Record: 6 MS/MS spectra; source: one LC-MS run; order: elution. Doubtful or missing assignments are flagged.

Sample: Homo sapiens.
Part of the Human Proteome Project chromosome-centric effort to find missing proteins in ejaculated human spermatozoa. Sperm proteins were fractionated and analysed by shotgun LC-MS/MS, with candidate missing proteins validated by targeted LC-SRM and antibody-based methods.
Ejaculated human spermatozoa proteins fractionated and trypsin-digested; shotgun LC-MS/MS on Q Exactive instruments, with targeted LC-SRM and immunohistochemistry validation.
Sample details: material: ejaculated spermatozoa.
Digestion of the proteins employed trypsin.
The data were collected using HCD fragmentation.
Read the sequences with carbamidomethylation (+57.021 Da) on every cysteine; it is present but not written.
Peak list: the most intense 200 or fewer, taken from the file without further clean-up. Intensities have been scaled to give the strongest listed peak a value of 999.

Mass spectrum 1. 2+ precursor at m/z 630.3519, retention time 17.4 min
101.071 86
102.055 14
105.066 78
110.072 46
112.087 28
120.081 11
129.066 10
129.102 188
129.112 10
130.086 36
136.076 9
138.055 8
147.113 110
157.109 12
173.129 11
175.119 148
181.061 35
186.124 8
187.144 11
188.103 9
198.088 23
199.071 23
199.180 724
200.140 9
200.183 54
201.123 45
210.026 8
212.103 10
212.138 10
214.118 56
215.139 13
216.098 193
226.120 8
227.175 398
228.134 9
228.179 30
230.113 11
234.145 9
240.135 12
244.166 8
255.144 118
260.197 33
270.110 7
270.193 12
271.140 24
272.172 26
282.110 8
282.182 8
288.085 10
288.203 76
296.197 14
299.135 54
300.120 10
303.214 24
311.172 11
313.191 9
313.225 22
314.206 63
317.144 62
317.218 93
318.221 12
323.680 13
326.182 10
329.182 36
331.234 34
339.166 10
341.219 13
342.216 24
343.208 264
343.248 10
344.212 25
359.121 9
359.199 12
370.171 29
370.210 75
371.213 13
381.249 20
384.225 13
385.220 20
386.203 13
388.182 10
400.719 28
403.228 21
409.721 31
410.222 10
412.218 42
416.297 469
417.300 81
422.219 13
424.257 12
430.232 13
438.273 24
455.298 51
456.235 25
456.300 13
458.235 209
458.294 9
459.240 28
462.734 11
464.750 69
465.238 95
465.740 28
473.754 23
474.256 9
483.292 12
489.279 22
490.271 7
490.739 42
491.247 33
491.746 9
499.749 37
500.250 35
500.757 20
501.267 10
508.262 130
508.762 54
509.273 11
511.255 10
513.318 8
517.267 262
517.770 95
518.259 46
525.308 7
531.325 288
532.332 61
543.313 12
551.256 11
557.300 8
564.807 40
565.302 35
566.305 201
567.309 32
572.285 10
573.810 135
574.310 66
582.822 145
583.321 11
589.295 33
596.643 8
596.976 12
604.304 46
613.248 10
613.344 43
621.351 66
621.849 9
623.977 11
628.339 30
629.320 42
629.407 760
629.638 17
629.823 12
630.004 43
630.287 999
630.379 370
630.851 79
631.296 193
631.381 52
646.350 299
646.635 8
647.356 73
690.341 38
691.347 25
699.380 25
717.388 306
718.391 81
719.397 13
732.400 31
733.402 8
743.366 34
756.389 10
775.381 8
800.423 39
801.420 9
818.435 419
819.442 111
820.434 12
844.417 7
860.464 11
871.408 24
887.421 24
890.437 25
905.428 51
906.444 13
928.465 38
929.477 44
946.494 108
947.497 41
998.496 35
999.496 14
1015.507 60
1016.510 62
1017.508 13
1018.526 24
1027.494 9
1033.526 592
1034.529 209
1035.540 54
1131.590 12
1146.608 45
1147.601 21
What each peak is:
101.071,imm(Q)
112.087,imm(R-NH3)
129.102,y1-H2O
129.112,imm(R)
130.086,y1-NH3
147.113,y1
173.129,internal LS-CO
188.103,internal SQ-CO
198.088,internal SQ-H2O
199.180,a2
200.183,a2 isotope
201.123,internal LS
212.103,internal QT-H2O
216.098,internal SQ
227.175,b2
228.179,b2 isotope
230.113,internal QT
270.193,internal LR
296.197,b3-H2O
299.135,internal SQT-H2O
303.214,y2
311.172,internal LSQ-H2O
314.206,b3
317.144,internal SQT
323.680,y5 2+
329.182,internal LSQ
359.199,y6 2+
385.220,internal DLR
388.182,internal SQTA
400.719,y7-H2O 2+
409.721,y7 2+
410.222,y7 2+ isotope
416.297,y3
417.300,y3 isotope
424.257,b4-H2O
430.232,internal LSQT
464.750,y8-H2O 2+
465.238,y8-NH3 2+
465.740,y8-NH3 2+ isotope
473.754,y8 2+
474.256,y8 2+ isotope
508.262,y9-H2O 2+
508.762,y9-H2O 2+ isotope
513.318,y4-H2O
517.267,y9 2+
517.770,y9 2+ isotope
525.308,b5-H2O
531.325,y4
532.332,y4 isotope
543.313,b5
557.300,b10 2+
564.807,y10-H2O 2+
573.810,y10 2+
574.310,y10 2+ isotope
621.351,parent-H2O 2+
621.849,parent-H2O 2+ isotope
628.339,y5-H2O
646.350,y5
647.356,y5 isotope
699.380,y6-H2O
717.388,y6
718.391,y6 isotope
719.397,y6 2nd isotope
800.423,y7-H2O
801.420,y7-H2O isotope
818.435,y7
819.442,y7 isotope
929.477,y8-NH3
946.494,y8
947.497,y8 isotope
1015.507,y9-H2O
1016.510,y9-H2O isotope
1017.508,y9-H2O 2nd isotope
1033.526,y9
1034.529,y9 isotope
1035.540,y9 2nd isotope
1146.608,y10
Peptide matches:
1) ILSQTAN(+0.98)DLRK, 0.99
Molecular formula: C53H94N16O19 | Mass error: +0.9 ppm | Matched intensity: 54%

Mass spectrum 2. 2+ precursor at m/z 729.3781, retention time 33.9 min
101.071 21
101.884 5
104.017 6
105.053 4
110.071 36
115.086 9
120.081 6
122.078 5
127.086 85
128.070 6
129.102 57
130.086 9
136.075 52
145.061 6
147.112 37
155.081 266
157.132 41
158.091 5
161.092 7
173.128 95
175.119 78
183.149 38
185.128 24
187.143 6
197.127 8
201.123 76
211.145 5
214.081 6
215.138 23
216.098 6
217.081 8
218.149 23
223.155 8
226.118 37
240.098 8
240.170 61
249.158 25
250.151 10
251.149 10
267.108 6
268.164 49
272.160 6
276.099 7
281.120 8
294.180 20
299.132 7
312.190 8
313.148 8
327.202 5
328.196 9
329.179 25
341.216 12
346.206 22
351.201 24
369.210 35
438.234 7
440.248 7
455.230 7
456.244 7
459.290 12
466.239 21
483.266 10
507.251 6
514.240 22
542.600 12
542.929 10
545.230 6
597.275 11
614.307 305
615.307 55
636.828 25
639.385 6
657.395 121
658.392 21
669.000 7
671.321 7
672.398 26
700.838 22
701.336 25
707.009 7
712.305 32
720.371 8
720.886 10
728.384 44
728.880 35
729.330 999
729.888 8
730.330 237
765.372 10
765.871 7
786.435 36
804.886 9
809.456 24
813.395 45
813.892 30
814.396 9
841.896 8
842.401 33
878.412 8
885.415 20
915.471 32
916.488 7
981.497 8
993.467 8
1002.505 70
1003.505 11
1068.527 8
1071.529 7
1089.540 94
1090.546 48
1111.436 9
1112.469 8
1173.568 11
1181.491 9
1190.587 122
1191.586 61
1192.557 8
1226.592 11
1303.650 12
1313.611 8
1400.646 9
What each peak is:
101.071,imm(Q)
127.086,a2
129.102,y1-H2O
130.086,y1-NH3
147.112,y1
155.081,b2
183.149,internal PI-CO
187.143,internal IT-CO
197.127,internal IT-H2O
201.123,y2-NH3
211.145,internal PI
215.138,internal IT
217.081,internal SE
218.149,y2
240.170,a3
250.151,b3-H2O
268.164,b3
294.180,internal PIT-H2O
312.190,internal PIT
328.196,y3-H2O
329.179,y3-NH3
341.216,a4
346.206,y3
351.201,b4-H2O
369.210,b4
438.234,b5-H2O
440.248,internal PTLQ
456.244,b5
459.290,y4
639.385,y6-H2O
657.395,y6
658.392,y6 isotope
720.371,parent-H2O 2+
786.435,y7
915.471,y8
1002.505,y9
1003.505,y9 isotope
1071.529,y10-H2O
1089.540,y10
1090.546,y10 isotope
1173.568,y11-NH3
1190.587,y11
1191.586,y11 isotope
Peptide matches:
1) GPITSSEEPTLQAK, 0.99
Molecular formula: C62H104N16O24 | Mass error: +0.5 ppm | Matched intensity: 37%

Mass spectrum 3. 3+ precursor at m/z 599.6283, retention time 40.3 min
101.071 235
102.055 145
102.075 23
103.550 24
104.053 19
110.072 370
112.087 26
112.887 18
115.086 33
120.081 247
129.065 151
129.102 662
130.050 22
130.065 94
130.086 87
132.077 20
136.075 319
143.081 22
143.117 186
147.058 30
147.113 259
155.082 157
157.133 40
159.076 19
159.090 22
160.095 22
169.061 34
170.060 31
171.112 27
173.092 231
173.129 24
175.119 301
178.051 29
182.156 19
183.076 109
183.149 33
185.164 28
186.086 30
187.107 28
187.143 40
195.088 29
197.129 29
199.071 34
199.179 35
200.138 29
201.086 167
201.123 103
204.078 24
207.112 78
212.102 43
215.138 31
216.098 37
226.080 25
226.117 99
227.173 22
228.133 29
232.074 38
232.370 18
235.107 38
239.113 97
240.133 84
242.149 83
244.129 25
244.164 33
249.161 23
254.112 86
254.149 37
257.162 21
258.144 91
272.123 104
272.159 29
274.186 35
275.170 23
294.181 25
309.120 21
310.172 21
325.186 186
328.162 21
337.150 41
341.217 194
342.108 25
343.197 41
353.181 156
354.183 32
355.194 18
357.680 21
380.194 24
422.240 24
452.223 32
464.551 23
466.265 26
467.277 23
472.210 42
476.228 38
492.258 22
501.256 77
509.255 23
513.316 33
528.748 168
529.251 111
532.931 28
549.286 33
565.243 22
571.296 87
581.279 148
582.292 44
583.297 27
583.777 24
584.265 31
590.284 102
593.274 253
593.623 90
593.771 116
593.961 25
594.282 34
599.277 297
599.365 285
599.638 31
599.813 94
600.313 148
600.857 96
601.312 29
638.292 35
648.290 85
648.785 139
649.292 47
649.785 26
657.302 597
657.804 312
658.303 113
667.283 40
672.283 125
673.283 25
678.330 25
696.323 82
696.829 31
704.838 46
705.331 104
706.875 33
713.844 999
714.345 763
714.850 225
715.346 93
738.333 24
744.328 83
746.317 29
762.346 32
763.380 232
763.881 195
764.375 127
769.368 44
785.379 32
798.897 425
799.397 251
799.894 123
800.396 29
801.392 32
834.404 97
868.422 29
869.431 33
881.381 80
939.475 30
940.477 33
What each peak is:
101.071,imm(Q)
102.055,a1
102.075,imm(Q) isotope
110.072,imm(H)
112.087,imm(R-NH3)
115.086,internal AA-CO
143.081,internal AA
143.117,internal AV-CO
171.112,internal AV
173.092,a2
175.119,y1
183.076,b2-H2O
201.086,b2
204.078,internal CA-CO
232.074,internal CA
242.149,internal LQ
244.129,a3
254.112,b3-H2O
272.123,b3
341.217,internal VLQ
353.181,b4-H2O
354.183,b4-H2O isotope
466.265,b5-H2O
472.210,y7 2+
509.255,y12 3+
528.748,y8 2+
529.251,y8 2+ isotope
532.931,y13 3+
584.265,y9-H2O 2+
593.274,y9 2+
593.623,parent-H2O 3+
593.771,y9 2+ isotope
593.961,parent-H2O 3+ isotope
648.785,y10-NH3 2+
649.292,y10-NH3 2+ isotope
657.302,y10 2+
657.804,y10 2+ isotope
658.303,y10 2+ 2nd isotope
672.283,y5
673.283,y5 isotope
704.838,y11-H2O 2+
705.331,y11-NH3 2+
713.844,y11 2+
714.345,y11 2+ isotope
714.850,y11 2+ 2nd isotope
715.346,y11 2+ 3rd isotope
763.380,y12 2+
763.881,y12 2+ isotope
798.897,y13 2+
799.397,y13 2+ isotope
799.894,y13 2+ 2nd isotope
800.396,y13 2+ 3rd isotope
Peptide matches:
1) EAAVLQEIRDHCAER, 0.99
Molecular formula: C73H121N25O26S | Mass error: -0.3 ppm | Matched intensity: 55%

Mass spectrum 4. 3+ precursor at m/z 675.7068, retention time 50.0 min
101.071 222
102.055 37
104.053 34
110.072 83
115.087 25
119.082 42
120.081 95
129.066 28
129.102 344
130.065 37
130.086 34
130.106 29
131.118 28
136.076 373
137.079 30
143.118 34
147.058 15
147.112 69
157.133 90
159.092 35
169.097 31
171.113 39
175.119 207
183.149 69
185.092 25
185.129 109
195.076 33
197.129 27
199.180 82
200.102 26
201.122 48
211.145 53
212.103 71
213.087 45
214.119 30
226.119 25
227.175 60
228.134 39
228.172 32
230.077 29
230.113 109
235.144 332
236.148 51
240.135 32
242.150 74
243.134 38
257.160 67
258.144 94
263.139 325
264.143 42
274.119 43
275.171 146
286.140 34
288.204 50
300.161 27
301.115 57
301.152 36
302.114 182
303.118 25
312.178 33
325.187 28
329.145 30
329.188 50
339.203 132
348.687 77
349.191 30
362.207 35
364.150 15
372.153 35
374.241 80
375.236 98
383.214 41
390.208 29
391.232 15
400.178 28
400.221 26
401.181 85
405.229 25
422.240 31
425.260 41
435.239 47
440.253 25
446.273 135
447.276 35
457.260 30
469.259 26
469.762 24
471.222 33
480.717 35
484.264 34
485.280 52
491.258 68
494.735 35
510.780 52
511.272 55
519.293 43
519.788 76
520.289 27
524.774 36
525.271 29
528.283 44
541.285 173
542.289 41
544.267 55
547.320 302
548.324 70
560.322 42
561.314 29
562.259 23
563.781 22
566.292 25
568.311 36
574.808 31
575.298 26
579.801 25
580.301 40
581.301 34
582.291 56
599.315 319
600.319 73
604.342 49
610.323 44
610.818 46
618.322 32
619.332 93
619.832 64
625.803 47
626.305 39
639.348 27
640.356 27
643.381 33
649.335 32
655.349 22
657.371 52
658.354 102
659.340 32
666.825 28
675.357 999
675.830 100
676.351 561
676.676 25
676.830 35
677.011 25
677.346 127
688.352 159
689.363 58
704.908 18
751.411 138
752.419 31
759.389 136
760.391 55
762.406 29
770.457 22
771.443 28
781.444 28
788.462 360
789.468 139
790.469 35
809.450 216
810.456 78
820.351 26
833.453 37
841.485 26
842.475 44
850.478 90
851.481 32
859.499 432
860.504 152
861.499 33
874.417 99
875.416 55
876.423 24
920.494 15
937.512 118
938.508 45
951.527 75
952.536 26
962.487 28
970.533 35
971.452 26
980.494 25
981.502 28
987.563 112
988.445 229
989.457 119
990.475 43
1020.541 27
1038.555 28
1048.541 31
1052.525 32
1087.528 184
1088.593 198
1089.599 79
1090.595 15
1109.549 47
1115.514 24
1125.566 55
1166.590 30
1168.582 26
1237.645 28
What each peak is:
101.071,imm(Q)
175.119,y1
211.145,b2-NH3
228.172,b2
288.204,y2
300.161,b6 2+
301.115,internal GN(+0.98)Q
301.152,internal TQA
329.188,y6-H2O 2+
339.203,internal PLQ
348.687,b7 2+
349.191,b7 2+ isotope
372.153,internal GN(+0.98)QA
375.236,y3
400.221,b4
405.229,b8 2+
440.253,internal PLQT
446.273,y4
447.276,y4 isotope
469.259,b9 2+
469.762,b9 2+ isotope
485.280,y9-H2O 2+
510.780,b10-H2O 2+
511.272,b10-NH3 2+
519.788,b10 2+
520.289,b10 2+ isotope
528.283,b5
547.320,y5
548.324,y5 isotope
568.311,internal PLQTQ
574.808,b11-H2O 2+
575.298,b11-NH3 2+
582.291,b6-NH3
599.315,b6
600.319,b6 isotope
610.323,b12-H2O 2+
610.818,b12-NH3 2+
619.332,b12 2+
619.832,b12 2+ isotope
639.348,internal PLQTQA
657.371,y6-H2O
658.354,y6-NH3
704.908,y13-H2O 2+
770.457,y7-H2O
771.443,y7-NH3
788.462,y7
789.468,y7 isotope
790.469,y7 2nd isotope
809.450,b8
810.456,b8 isotope
841.485,y8-H2O
842.475,y8-NH3
859.499,y8
860.504,y8 isotope
920.494,b9-NH3
937.512,b9
938.508,b9 isotope
970.533,y9-NH3
987.563,y9
1020.541,b10-H2O
1038.555,b10
1237.645,b12
Peptide matches:
1) KVGN(+0.98)QAPLQTQALQTASLR, 0.70
2) KVGNQ(+0.98)APLQTQALQTASLR, 0.25
The fragments leave the site open.

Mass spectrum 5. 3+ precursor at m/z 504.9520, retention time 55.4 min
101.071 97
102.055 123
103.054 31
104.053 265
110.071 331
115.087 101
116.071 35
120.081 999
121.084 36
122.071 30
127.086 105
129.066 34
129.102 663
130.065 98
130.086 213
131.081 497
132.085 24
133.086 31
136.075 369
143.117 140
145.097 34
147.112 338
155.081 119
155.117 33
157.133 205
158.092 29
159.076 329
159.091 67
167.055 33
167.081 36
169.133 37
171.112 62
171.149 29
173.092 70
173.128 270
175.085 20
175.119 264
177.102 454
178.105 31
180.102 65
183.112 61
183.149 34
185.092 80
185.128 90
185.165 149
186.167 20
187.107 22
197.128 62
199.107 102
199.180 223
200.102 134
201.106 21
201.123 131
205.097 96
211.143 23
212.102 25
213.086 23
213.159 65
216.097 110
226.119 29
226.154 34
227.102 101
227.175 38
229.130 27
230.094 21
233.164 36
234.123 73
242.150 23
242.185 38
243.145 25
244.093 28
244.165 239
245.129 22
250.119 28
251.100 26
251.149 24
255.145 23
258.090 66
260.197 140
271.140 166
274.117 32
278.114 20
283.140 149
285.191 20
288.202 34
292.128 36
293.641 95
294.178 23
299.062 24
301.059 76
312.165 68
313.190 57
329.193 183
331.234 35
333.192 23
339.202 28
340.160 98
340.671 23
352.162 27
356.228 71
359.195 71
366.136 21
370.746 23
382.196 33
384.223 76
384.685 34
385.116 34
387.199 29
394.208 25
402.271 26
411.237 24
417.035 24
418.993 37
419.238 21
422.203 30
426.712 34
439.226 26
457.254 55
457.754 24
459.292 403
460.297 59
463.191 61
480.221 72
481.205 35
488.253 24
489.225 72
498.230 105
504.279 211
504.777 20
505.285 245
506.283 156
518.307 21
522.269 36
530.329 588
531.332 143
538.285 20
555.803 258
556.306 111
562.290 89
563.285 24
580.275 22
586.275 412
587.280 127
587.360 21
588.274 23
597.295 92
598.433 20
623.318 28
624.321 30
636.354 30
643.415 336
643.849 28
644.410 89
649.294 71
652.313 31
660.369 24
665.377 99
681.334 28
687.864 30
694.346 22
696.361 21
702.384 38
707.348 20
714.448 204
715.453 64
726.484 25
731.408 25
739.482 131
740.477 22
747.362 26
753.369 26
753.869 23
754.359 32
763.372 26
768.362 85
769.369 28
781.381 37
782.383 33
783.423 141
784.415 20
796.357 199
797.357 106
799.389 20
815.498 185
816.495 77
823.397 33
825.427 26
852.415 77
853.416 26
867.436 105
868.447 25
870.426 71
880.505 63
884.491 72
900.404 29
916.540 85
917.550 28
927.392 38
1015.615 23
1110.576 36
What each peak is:
101.071,imm(Q)
129.102,y1-H2O
130.086,y1-NH3
131.081,a2
132.085,a2 isotope
147.112,y1
159.076,b2
200.102,internal AGA
201.106,internal AGA isotope
212.102,internal GPG
216.097,b3
226.119,internal AGP
242.150,internal LAG
242.185,y2-H2O
260.197,y2
271.140,internal AGAA
283.140,internal PGQ
331.234,y3
340.160,internal GPGQ
352.162,b5-H2O
402.271,y4
459.292,y5
460.297,y5 isotope
480.221,b6-H2O
481.205,b6-NH3
498.230,b6
530.329,y6
531.332,y6 isotope
580.275,b7-NH3
597.295,b7
643.415,y7
714.448,y8
715.453,y8 isotope
781.381,b9-H2O
782.383,b9-H2O isotope
799.389,b9
815.498,y9
816.495,y9 isotope
852.415,b10-H2O
853.416,b10-H2O isotope
870.426,b10
916.540,y10
917.550,y10 isotope
1015.615,y11
Peptide matches:
1) SAGPGQVTTALAGAAIK, 0.99
Molecular formula: C65H113N19O22 | Mass error: +2.3 ppm | Matched intensity: 33%

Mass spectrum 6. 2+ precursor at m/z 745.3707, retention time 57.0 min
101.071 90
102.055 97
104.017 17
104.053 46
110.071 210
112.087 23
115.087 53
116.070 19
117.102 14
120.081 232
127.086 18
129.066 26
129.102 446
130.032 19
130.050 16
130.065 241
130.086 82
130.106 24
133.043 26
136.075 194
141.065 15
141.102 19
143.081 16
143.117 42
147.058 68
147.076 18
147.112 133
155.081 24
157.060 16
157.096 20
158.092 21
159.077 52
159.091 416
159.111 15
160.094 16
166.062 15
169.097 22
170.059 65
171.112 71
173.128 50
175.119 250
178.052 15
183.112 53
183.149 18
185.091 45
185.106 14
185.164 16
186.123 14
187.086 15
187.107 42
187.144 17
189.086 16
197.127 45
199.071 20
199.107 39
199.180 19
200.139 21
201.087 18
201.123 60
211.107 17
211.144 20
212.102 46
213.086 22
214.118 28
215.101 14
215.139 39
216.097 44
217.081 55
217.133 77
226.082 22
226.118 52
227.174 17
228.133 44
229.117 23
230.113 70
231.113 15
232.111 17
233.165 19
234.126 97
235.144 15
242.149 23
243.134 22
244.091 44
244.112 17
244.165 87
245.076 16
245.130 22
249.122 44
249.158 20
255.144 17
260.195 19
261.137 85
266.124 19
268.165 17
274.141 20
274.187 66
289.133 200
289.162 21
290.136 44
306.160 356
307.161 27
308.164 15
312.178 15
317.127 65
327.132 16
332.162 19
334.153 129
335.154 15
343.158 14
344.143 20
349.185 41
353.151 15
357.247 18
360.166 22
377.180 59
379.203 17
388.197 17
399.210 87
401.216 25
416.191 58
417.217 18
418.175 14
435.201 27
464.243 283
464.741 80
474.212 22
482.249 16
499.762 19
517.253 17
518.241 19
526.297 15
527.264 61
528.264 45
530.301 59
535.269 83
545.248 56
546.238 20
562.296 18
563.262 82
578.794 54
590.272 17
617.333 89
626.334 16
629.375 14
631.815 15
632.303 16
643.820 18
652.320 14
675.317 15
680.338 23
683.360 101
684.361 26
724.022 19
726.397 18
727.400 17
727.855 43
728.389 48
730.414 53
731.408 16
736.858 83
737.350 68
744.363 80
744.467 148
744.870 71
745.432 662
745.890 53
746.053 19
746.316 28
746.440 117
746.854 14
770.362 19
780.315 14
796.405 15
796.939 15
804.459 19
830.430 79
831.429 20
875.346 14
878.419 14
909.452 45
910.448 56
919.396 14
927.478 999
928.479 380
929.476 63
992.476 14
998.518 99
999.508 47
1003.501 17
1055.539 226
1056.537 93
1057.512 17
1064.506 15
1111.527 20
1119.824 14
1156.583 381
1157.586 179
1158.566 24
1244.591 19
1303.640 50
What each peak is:
101.071,imm(Q)
110.071,imm(H)
112.087,imm(R-NH3)
120.081,imm(F)
129.066,internal GA
129.102,internal GV-CO
141.065,internal TG-H2O
141.102,internal AP-CO
157.096,internal GV
158.092,y1-NH3
159.077,internal TG
159.091,imm(W)
160.094,imm(W) isotope
169.097,internal AP
175.119,y1
200.139,internal VQ-CO
212.102,internal TGA-H2O
216.097,internal QS
217.133,internal PF-CO
226.118,internal GAP
228.133,internal VQ
230.113,internal TGA
231.113,internal FT-H2O
245.130,internal PF
249.122,internal FT
306.160,a2
307.161,a2 isotope
312.178,y2
334.153,b2
335.154,b2 isotope
377.180,internal FTGA
399.210,y3
401.216,internal PFGV
435.201,b3
464.243,y8 2+
464.741,y8 2+ isotope
474.212,b4-H2O
499.762,y9 2+
527.264,y4
535.269,a5
545.248,b5-H2O
563.262,b5
578.794,y11 2+
626.334,y5
643.820,y12-NH3 2+
652.320,y12 2+
683.360,y6
684.361,y6 isotope
736.858,parent-NH3 2+
830.430,y7
831.429,y7 isotope
910.448,y8-NH3
927.478,y8
928.479,y8 isotope
929.476,y8 2nd isotope
998.518,y9
1055.539,y10
1056.537,y10 isotope
1156.583,y11
1157.586,y11 isotope
1303.640,y12
Peptide matches:
1) WFTGAPFGVQSHR, 0.99
Molecular formula: C70H96N20O17 | Mass error: +0.4 ppm | Matched intensity: 54%